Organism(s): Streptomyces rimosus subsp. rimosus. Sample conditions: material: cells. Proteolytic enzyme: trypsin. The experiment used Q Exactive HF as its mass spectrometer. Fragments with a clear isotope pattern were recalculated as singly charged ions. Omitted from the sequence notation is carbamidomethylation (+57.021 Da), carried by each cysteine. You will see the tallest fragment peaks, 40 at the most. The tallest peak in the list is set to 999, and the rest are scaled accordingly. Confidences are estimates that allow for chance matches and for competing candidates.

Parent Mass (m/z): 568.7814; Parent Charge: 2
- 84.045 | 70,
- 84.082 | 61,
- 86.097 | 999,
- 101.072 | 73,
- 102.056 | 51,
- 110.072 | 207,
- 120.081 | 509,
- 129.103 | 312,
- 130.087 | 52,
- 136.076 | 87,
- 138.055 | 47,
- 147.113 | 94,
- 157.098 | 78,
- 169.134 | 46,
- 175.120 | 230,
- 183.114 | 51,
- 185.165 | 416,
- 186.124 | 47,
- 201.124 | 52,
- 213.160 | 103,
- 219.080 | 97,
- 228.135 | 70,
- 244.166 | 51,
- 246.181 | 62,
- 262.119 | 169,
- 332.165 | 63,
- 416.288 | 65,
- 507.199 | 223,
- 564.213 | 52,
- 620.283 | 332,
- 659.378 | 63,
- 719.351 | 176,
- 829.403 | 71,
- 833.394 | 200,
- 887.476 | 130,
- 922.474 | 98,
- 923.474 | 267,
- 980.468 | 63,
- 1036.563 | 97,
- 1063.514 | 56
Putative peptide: GVFNVICGDR (high, 99%)
PTMs: only the fixed ones
Share of listed intensity explained: 65%
Backbone bonds with an ion: 6 of 9
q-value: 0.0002
Protein: Gamma-aminobutyraldehyde dehydrogenase (prr2, A0ABY3Z2F9)
Protein positions: 206-215
Protein's organism: Streptomyces rimosus
Residues the ladder does not order: G1-V2, C7-D9
Identified fragments: y1 = 175.120; y4 = 507.199; y5 = 620.283; y6 = 719.351; y7 = 833.394; y8 = 980.468; b2 = 157.098; b8-H2O = 829.403; a2 = 129.103; internal VI-CO = 185.165; internal VI = 213.160; internal FN = 262.119; Imm-L/I = 86.097; Imm-F = 120.081